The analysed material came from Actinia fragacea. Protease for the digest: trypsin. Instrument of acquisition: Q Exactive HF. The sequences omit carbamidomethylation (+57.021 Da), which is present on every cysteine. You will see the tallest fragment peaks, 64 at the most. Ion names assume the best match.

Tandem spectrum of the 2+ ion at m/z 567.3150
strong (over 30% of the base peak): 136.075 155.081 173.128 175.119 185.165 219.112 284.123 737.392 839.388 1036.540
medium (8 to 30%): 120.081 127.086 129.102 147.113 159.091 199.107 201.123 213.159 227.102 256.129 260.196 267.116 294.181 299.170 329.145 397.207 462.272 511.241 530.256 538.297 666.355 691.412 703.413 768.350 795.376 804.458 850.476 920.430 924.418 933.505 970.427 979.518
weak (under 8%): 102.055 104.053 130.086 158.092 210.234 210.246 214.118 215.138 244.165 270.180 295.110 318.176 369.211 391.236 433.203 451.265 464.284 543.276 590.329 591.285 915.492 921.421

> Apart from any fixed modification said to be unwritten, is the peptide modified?
None to report.

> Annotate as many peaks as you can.
147.11 is y1, 260.20 is y2, 391.24 is y3, 462.27 is y4, 590.33 is y5, 703.41 is y6, 804.46 is y7, 933.51 is y8, 201.12 is b2, 129.10 is y1-H2O, 130.09 is y1-NH3, 915.49 is y8-H2O, 173.13 is a2, 102.06 is E immonium, 104.05 is M immonium

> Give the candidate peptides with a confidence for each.
- SIETLQAMLK: 99%

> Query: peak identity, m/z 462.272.
Peak m/z 462.272 -> y4: the last 4 residues (AMLK), charge 1+.

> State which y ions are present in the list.
y1, y2, y3, y4, y5, y6, y7 and y8.